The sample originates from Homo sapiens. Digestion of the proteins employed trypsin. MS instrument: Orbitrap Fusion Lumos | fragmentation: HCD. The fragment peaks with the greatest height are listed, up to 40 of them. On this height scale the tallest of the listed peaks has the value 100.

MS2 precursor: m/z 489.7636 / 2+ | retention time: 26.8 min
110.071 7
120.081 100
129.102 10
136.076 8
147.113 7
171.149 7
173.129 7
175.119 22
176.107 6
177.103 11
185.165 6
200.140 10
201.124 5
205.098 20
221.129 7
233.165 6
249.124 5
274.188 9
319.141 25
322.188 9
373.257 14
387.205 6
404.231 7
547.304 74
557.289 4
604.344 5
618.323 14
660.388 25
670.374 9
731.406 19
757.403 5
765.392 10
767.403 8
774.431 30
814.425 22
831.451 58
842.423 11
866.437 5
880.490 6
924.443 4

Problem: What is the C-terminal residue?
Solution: Arginine [R].

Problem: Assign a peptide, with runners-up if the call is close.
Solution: FGNIC[Propionamide]VVR, probable

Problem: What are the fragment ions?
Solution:
  120.081 imm. F
  175.119 y1
  177.103 a2
  205.098 b2
  274.188 y2
  319.141 b3
  322.188 y5-NH3^2+
  373.257 y3
  387.205 internal-IC[Propionamide]V
  547.304 y4
  660.388 y5
  757.403 y6-NH3
  774.431 y6
  814.425 y7-NH3
  831.451 y7

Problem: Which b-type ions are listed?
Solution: b2 and b3.

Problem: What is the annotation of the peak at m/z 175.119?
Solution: You are looking at y1 at m/z 175.119, which corresponds to the last residue (R), charge 1+.